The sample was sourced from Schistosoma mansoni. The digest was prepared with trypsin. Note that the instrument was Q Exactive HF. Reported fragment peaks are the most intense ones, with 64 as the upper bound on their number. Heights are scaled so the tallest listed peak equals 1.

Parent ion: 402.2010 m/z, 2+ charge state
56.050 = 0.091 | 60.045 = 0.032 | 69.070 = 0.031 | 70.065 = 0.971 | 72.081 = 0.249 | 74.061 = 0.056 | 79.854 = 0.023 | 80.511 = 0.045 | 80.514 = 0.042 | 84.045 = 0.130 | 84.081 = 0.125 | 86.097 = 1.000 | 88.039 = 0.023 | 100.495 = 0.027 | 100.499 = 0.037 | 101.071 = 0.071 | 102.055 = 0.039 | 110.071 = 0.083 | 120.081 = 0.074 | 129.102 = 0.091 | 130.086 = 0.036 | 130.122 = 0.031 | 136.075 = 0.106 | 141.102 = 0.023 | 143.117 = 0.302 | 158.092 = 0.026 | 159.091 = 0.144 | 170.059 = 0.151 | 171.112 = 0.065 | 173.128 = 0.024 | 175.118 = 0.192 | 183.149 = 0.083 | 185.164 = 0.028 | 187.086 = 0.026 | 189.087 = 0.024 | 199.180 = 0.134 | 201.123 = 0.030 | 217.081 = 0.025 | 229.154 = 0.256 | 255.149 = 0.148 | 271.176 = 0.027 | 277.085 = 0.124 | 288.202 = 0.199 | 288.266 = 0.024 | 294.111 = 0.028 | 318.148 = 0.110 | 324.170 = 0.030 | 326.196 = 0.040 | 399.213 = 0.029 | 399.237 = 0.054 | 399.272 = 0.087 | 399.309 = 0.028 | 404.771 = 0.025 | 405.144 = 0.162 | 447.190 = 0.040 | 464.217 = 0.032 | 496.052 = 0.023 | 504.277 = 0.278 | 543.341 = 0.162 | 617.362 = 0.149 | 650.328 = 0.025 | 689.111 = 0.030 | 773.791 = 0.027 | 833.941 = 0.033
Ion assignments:
| m/z | ion |
|---|---|
| 70.065 | immonium P |
| 84.045 | immonium E-18 |
| 86.097 | immonium L/I |
| 101.071 | immonium Q |
| 102.055 | immonium E |
| 143.117 | a2 |
| 171.112 | b2 |
| 229.154 | y2 |
| 318.148 | b3 |
| 405.144 | internal M[Oxidation]EQ |
| 447.190 | b4 |
Sequence: GIM[Oxidation]EQPI 0.85
Modifications: oxidation on M3 | Theoretical neutral mass: 802.3895 Da | Precursor error: -2.5 ppm | Bonds covered: 4 of 6 | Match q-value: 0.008 | From protein: Oligomycin sensitivity conferral protein (G4LWT1) | Protein positions: 199-205 | Precursor neutral mass: 802.387 Da